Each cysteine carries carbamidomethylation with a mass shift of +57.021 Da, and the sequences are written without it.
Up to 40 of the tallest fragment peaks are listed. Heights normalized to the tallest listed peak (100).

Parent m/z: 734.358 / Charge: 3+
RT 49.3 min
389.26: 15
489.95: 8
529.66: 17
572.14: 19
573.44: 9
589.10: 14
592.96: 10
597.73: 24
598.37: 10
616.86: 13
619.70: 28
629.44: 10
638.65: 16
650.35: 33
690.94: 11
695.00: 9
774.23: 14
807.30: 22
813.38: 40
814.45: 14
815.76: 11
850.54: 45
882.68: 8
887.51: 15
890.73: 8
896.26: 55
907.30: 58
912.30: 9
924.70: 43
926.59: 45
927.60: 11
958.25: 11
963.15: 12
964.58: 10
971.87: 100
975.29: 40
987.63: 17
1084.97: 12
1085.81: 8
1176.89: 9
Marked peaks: y5 = 572.14, y8 = 813.38, y9 = 926.59, y12++ = 619.70, y16++ = 850.54, y17++ = 907.30, y18++ = 971.87, b3 = 389.26, b11++ = 638.65, b12++ = 695.00, b15++ = 815.76, b11-H2O++ = 629.44, b5 or b10++ = 589.10, y8 13C = 814.45, y9 13C = 927.60
Putative peptide: CVEISCKSPDVIN[Ammonia-loss]GSPISQK
Assignment confidence: very weak
Neutral mass: 2200.052 Da

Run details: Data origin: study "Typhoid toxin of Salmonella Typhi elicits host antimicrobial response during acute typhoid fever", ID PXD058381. This one is from Homo sapiens. Sample details: material: blood plasma, immunodepleted of 14 abundant proteins. Proteolytic enzyme: trypsin. The instrument in this experiment was LTQ Orbitrap Elite; ions were fragmented by CID. The fragment scans are low resolution (about ±0.5 m/z).